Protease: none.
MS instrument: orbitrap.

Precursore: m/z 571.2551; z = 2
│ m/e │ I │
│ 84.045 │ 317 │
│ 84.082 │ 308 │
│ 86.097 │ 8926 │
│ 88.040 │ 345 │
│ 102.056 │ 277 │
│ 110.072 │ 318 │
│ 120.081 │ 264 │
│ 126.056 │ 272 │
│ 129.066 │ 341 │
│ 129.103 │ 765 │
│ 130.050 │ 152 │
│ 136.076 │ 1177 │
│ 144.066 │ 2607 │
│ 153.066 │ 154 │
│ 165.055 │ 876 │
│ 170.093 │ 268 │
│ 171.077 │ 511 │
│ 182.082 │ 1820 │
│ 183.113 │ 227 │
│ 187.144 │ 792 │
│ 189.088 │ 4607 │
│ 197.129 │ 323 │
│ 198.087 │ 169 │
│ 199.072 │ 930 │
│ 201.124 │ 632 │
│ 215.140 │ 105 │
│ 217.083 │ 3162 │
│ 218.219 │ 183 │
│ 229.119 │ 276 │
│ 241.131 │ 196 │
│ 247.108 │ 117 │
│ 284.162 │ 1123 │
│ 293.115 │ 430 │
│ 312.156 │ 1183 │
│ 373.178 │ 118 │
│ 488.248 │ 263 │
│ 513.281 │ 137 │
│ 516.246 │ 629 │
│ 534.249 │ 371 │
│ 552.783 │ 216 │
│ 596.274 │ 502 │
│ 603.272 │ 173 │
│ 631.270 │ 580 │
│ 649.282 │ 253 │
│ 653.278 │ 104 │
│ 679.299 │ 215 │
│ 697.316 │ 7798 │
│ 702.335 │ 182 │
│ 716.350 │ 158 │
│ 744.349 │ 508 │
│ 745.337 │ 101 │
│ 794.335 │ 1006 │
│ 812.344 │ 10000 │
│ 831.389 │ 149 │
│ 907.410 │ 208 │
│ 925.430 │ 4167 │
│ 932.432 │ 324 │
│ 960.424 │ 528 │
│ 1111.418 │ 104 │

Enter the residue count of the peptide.
Its length is 9 residues.

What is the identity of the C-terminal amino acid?
Tyrosine, symbol Y.

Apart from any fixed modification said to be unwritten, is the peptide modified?
Nope.

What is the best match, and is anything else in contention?
DTIDTREEY, 0.99

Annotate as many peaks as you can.
E-18 immonium = 84.045, L/I immonium = 86.097, a1 = 88.040, E immonium = 102.056, Y immonium = 136.076, y1 = 182.082, int. TI-28 = 187.144, a2 = 189.088, int. TI-18 = 197.129, b2-18 = 199.072, int. ID-28 = 201.124, int. TI = 215.140, b2 = 217.083, int. ID = 229.119, y2-18 = 293.115, b3-18 = 312.156, int. TREE = 516.246, y4 = 596.274, y5-18 = 679.299, y5 = 697.316, b6 = 702.335, y6-18 = 794.335, y6 = 812.344, b7 = 831.389, y7-18 = 907.410, y7 = 925.430, a8 = 932.432, b8 = 960.424

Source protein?
Kin of IRRE-like protein 1 (KIRREL1, Q96J84), residues 588 to 596.

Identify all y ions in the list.
y1, y4, y5, y6 and y7.

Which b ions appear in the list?
b2, b6, b7 and b8.